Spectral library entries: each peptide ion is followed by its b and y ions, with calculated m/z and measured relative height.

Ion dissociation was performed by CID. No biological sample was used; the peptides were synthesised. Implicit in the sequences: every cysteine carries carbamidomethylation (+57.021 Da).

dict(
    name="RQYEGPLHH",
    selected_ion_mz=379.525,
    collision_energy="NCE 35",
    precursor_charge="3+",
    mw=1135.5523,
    peakList={136.078: (216, "imm(Y)"), 156.077: (150, "y1"), 252.140: (583, "y4++"), 280.651: (999, "y5++"), 285.167: (300, "b2"), 289.140: (233, "b4++"), 293.136: (150, "y2"), 317.651: (117, "b5++"), 366.177: (83, "b6++"), 406.220: (166, "y3"), 422.719: (33, "b7++"), 426.704: (33, "y7++"), 448.230: (599, "b3"), 491.249: (150, "b8++"), 503.272: (433, "y4"), 560.294: (682, "y5"), 577.273: (516, "b4"), 634.294: (266, "b5"), 689.337: (17, "y6")}
)

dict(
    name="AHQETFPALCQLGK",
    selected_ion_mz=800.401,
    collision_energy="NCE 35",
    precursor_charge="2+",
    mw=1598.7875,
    peakList={317.218: (20, "y3"), 337.162: (90, "b3"), 443.744: (20, "y8++"), 445.277: (20, "y4"), 466.204: (80, "b4"), 567.252: (100, "b5"), 605.308: (160, "y5"), 642.296: (20, "b11++"), 696.353: (310, "y12++"), 698.838: (30, "b12++"), 714.321: (450, "b6"), 718.392: (100, "y6"), 727.348: (20, "b13++"), 764.882: (180, "y13++"), 789.429: (40, "y7"), 811.373: (10, "b7"), 882.410: (50, "b8"), 886.482: (999, "y8"), 995.495: (130, "b9"), 1033.550: (330, "y9"), 1134.598: (300, "y10"), 1155.525: (50, "b10"), 1263.640: (310, "y11"), 1283.584: (40, "b11"), 1391.699: (370, "y12"), 1396.668: (80, "b12"), 1453.689: (20, "b13")}
)

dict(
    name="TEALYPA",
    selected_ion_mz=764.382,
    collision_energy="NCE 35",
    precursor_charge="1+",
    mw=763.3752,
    peakList={302.135: (30, "b3"), 350.171: (70, "y3"), 415.219: (40, "b4"), 534.292: (30, "y5"), 578.282: (999, "b5"), 675.335: (20, "b6")}
)

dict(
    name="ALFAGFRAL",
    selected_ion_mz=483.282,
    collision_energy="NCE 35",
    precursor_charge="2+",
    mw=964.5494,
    peakList={185.128: (190, "b2"), 203.139: (70, "y2"), 332.197: (340, "b3"), 359.240: (110, "y3"), 382.216: (30, "b7++"), 391.221: (999, "y7++"), 403.234: (589, "b4"), 417.735: (130, "b8++"), 447.763: (30, "y8++"), 460.255: (290, "b5"), 506.309: (250, "y4"), 563.330: (969, "y5"), 607.324: (80, "b6"), 634.367: (480, "y6"), 763.425: (140, "b7"), 781.436: (639, "y7"), 834.462: (150, "b8")}
)

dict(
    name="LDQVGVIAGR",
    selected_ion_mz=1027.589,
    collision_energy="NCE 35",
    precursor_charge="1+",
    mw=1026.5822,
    peakList={572.352: (20, "y6"), 612.335: (20, "b6"), 671.420: (20, "y7"), 725.419: (10, "b7"), 799.478: (999, "y8")}
)